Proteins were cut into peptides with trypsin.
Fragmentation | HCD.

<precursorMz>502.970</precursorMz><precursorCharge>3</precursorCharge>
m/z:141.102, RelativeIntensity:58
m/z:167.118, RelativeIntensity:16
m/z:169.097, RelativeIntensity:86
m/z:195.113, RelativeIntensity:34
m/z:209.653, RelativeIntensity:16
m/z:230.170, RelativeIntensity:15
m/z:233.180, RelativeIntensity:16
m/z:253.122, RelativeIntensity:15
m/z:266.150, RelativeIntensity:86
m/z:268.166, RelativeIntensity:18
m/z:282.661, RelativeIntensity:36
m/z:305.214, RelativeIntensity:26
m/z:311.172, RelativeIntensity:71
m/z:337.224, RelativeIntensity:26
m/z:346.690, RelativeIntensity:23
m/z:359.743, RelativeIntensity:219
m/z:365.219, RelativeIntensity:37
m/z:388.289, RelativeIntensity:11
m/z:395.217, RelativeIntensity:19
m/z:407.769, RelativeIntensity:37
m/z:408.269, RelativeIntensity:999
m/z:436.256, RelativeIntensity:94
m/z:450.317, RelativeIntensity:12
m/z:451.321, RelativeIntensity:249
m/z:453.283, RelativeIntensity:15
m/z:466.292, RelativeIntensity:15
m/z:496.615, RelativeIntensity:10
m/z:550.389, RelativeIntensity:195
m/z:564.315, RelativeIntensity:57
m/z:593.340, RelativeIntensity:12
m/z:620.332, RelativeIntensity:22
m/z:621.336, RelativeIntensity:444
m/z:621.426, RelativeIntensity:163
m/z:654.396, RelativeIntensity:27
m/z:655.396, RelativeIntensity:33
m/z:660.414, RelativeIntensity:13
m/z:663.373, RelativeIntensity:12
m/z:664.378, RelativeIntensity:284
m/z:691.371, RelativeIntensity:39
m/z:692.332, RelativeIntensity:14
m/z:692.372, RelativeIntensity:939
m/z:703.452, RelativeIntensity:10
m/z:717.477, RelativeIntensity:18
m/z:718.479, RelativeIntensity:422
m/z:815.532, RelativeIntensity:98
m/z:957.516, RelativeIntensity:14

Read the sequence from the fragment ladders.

The precursor sits at m/z 502.970 with charge 3+, so the neutral mass is 1505.888 Da.

y ladder from the C-terminus, baseline water + proton = 19.018:
y1 451.321: +432.303 = K(+304.21)
y2 550.389: +99.068 = V
y3 621.426: +71.037 = A
y4 718.479: +97.053 = P
y5 815.532: +97.053 = P
From: last y ion; to: whole peptide (MH+); difference: 691.36 = a gap of unknown composition

The b series is read from the N-terminus and starts from a proton (1.007):
b1 436.256: +435.249 = M with the terminal +304.21
b2 564.315: +128.059 = Q
b3 621.336: +57.021 = G
b4 692.372: +71.036 = A
b(n) 957.516: +265.144 = a gap of unknown composition
Last b ion to MH+ minus water: 531.37 = possibly K(+304.21) + V (order not shown)

Matched peptide: [+304.2071]-MQGAPPAVK[+304.2071]. Calculated mass: 1505.889 Da.

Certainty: firm, 99%
Peak identities: y5²⁺ 408.269, b4 692.372, b3 621.336, y4 718.479, a4 664.378, y1 451.321, y4²⁺ 359.743, y2 550.389, y3 621.426, y5 815.532, b1 436.256, AP internal 169.097, APP internal 266.150, AP-CO internal 141.102, b2 564.315, PPAV internal 365.219, PP internal 195.113, whole tag 305.214, PAV internal 268.166, PP-CO internal 167.118, b7 957.516, a3 593.340